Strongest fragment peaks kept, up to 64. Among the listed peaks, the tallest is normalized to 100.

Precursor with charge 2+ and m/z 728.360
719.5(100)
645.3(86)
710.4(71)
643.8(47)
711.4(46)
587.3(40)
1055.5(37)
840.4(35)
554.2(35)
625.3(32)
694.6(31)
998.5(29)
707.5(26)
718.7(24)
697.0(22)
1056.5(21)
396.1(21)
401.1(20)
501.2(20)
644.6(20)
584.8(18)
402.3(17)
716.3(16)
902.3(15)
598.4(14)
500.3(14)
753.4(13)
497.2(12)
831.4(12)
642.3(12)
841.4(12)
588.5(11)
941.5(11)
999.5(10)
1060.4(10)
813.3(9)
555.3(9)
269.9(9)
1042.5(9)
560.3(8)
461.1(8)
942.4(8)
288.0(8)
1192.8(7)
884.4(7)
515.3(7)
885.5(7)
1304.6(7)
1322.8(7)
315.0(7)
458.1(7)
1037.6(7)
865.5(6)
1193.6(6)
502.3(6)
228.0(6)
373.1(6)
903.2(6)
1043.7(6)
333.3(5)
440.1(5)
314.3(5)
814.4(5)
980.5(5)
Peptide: ATDLGGTSQAGTSQR[Label:13C(6)]
Estimated confidence: confident
Alternatives: -
Modifications: a heavy SILAC label on R15; Molecular formula: C50[13C]6H96N20O25; Theoretical neutral mass: 1454.7057 Da; Backbone bonds with an ion: 10 of 14; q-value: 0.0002; Protein: Zinc finger CCCH-type antiviral protein 1 (ZC3HAV1, Q7Z2W4); Taxon: Homo sapiens
What each peak is: y3 = 396.1, y5 = 554.2, y6 = 625.3, y7 = 753.4, y8 = 840.4, y9 = 941.5, y10 = 998.5, y11 = 1055.5, y12^2 = 584.8, y13^2 = 642.3, b3 = 288.0, b4 = 401.1, b5 = 458.1, b6 = 515.3, b9 = 831.4, b10 = 902.3, b12 = 1060.4, y10-H2O = 980.5, y11-H2O = 1037.6, b3-H2O = 269.9, b5-H2O = 440.1, b9-H2O = 813.3, b10-H2O = 884.4, b12-H2O = 1042.5, a4 = 373.1, y4 or b6-H2O = 497.2, precursor-H2O^2 = 719.5, y5+i = 555.3, y8+i = 841.4, b10+i = 903.2, y10+i = 999.5, b12-H2O+i = 1043.7, y11+i = 1056.5

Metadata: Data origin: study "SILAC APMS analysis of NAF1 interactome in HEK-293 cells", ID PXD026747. Organism: Homo sapiens. Recorded for this sample: strain: Flp-In T-REx 293; material: cells; time: 3 h induction. The digesting enzyme was trypsin. Measured on LTQ Orbitrap Elite. Fragment masses are of low resolution, good to about 0.5 m/z.